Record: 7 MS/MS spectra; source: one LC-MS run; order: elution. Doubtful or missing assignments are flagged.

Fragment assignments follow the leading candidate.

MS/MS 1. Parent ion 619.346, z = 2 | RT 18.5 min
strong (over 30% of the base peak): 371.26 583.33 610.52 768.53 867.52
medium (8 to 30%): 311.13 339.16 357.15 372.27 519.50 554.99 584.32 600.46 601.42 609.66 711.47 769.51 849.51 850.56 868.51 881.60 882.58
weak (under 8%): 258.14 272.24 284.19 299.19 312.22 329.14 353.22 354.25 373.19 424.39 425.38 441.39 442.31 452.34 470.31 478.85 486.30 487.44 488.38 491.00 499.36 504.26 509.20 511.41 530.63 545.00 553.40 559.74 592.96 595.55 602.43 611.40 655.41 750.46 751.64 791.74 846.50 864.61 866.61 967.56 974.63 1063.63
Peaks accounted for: 371.26 (y3) | 610.52 (prec-18^2) | 867.52 (b9) | 583.33 (y5) | 768.53 (y7) | 881.60 (y8) | 868.51 (b9 13C) | 849.51 (b9-18) | 769.51 (y7 13C) | 882.58 (y8 13C) | 519.50 (y10^2) | 372.27 (y3 13C) | 554.99 (y11^2) | 584.32 (y5 13C) | 339.16 (b4-18) | 357.15 (b4) | 711.47 (y6) | 850.56 (b9-18 13C) | 470.31 (b5) | 441.39 (y8^2) | 329.14 (a4) | 452.34 (b5-18) | 353.22 (y3-18) | 655.41 (b7) | 864.61 (y8-17) | 1063.63 (b11) | 750.46 (y7-18) | 486.30 (y4) | 499.36 (a6) | 258.14 (b3)
Interpretation: EAGVIGKPDPVR (high, 99%)
Modifications: none
Chemical formula: C54H92N16O17
Protein's organism: Bacillus subtilis
Cleavage: one end was not made by the enzyme

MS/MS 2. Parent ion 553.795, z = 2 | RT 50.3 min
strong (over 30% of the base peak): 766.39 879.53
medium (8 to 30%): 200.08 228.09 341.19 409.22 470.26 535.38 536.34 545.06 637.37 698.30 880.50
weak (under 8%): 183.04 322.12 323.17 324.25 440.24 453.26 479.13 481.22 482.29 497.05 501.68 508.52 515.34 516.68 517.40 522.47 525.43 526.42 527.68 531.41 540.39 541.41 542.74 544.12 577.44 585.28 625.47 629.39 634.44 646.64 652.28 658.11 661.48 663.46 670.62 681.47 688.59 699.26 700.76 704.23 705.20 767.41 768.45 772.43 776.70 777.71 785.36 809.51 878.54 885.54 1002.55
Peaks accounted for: 879.53 (y7) | 766.39 (y6) | 341.19 (b3) | 637.37 (y5) | 545.06 (prec-18^2) | 200.08 (a2) | 228.09 (b2) | 409.22 (y3) | 698.30 (b6) | 470.26 (b4) | 880.50 (y7 13C) | 440.24 (y7^2) | 322.12 (y2) | 699.26 (b6 13C) | 785.36 (b7) | 585.28 (b5) | 453.26 (b4-17)
Interpretation: NLLEDLSFR (high, 99%)
Modifications: none
Chemical formula: C49H79N13O16
Protein's organism: Bacillus subtilis
Cleavage: one end was not made by the enzyme

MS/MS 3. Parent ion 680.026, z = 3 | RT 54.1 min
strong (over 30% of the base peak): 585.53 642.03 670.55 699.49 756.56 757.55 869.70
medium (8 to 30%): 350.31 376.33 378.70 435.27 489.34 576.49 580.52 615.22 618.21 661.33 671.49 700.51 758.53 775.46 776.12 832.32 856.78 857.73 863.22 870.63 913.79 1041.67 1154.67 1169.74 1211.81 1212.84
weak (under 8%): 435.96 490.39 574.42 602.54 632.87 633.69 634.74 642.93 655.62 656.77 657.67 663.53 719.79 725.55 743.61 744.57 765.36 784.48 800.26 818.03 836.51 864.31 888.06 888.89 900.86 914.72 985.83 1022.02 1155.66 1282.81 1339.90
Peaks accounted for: 670.55 (b13^2) | 642.03 (b12^2) | 756.56 (y7) | 699.49 (y6) | 869.70 (y8) | 585.53 (b11^2) | 757.55 (y7 13C) | 350.31 (y6^2) | 700.51 (y6 13C) | 870.63 (y8 13C) | 489.34 (y4) | 576.49 (b11-18^2) | 1169.74 (b11) | 832.32 (b16^2) | 775.46 (b15^2) | 435.27 (y8^2) | 661.33 (b13-18^2) | 376.33 (y3) | 1339.90 (b13) | 632.87 (b12-18^2) | 1282.81 (b12) | 490.39 (y4 13C) | 602.54 (y5)
Interpretation: KVGDPMDPDTIIGPLINSR (fairly high, 90%)
Modifications: none
Chemical formula: C88H148N24O29S
Protein's organism: Bacillus subtilis
Cleavage: one end was not made by the enzyme

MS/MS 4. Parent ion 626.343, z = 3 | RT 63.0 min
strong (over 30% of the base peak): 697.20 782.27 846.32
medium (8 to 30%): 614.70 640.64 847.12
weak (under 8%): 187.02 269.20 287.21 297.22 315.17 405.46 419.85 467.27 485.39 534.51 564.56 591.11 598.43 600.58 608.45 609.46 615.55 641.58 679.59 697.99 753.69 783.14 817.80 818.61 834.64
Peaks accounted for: 846.32 (y16^2) | 782.27 (y14^2) | 697.20 (y12^2) | 640.64 (y11^2) | 817.80 (y15^2) | 753.69 (y13^2) | 467.27 (b6-18) | 591.11 (y10^2) | 534.51 (y9^2) | 564.56 (y16^3)
Interpretation: GEGAGIIVLEELEHALAR (high, 99%)
Modifications: none
Chemical formula: C82H137N23O27
Protein's organism: Bacillus subtilis
Cleavage: one end was not made by the enzyme

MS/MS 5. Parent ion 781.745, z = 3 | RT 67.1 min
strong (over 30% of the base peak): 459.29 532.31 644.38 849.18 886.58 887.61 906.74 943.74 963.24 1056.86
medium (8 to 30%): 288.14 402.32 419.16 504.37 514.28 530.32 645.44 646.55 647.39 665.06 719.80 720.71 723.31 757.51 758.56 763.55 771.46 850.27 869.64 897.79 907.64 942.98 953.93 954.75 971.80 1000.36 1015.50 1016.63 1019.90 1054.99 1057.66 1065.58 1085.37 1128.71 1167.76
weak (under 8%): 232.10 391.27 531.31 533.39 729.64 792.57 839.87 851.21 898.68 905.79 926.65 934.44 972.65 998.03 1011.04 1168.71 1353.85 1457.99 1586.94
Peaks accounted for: 963.24 (y19^2) | 906.74 (y18^2) | 1056.86 (b21^2) | 849.18 (y17^2) | 886.58 (y9) | 459.29 (y5) | 644.38 (y7) | 532.31 (b5) | 757.51 (y8) | 942.98 (b18^2) | 1019.90 (y20^2) | 419.16 (b4) | 530.32 (y6) | 971.80 (b19^2) | 647.39 (b6) | 1000.36 (b20^2) | 645.44 (y7 13C) | 758.56 (y8 13C) | 402.32 (y4) | 1015.50 (b10) | 504.37 (a5) | 665.06 (y13^2) | 288.14 (b3-18) | 514.28 (b5-18) | 1128.71 (b11) | 1085.37 (b22^2) | 1016.63 (b10 13C) | 729.64 (b14^2) | 1586.94 (b15) | 533.39 (b5 13C) | 531.31 (y6 13C) | 391.27 (a4) | 232.10 (y2)
Interpretation: GTFIIDPDGVIQ(+0.98)TVEINAGGIGR (fairly high, 95%)
Modifications: deamidation on Q12
Chemical formula: C103H167N27O35
Protein's organism: Bacillus subtilis

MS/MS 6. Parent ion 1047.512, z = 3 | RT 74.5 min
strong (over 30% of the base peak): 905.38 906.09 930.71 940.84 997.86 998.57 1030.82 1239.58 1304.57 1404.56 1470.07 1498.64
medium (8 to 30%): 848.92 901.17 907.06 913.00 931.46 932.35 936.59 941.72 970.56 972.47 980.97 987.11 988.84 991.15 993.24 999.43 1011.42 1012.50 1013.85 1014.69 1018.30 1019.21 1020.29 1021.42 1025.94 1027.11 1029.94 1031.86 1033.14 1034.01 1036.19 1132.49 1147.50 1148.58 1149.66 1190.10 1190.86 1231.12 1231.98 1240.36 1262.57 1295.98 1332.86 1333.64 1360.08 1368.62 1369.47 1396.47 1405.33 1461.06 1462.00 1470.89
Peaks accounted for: 997.86 (b18^2 or y19^2) | 905.38 (b16^2) | 1239.58 (b23^2) | 940.84 (b17^2) | 906.09 (y17^2) | 1147.50 (y11) | 1148.58 (y11 13C)
Interpretation: NEGFKELLNTLADHLLANTPADVEEAMGQ (very low, 30%)

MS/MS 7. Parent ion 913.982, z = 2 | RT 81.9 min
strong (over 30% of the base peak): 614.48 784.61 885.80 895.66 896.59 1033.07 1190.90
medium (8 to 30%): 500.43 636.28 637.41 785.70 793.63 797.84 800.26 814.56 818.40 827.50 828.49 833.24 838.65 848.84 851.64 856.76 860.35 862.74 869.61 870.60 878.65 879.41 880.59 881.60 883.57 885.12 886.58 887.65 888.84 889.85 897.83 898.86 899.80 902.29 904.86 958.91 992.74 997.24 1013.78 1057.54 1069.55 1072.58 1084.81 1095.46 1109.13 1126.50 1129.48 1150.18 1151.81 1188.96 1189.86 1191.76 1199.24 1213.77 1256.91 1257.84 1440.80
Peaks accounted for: 885.80 (y8) | 784.61 (y7) | 614.48 (y5) | 1256.91 (y12) | 1013.78 (y9) | 1213.77 (b13) | 814.56 (b9) | 1084.81 (y10) | 878.65 (y17^2) | 1257.84 (y12 13C) | 1440.80 (b15) | 785.70 (y7 13C) | 500.43 (y4) | 793.63 (y15^2)
Interpretation: AAVEAEGDAQTGINIVLR (high, 99%)
Modifications: none
Chemical formula: C77H131N23O28
Protein's organism: Bacillus subtilis
Cleavage: one end was not made by the enzyme

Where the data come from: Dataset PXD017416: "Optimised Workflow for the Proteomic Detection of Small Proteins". The sample analysed here came from Bacillus subtilis subsp. subtilis str. 168. The sample: strain: 168 trp+; material: cells (intracellular proteins); extract: Arg-C digest; method: LTQ Orbitrap Elite, CID. The fragmentation method was CID. Fragment masses are of low resolution, good to about 0.5 m/z.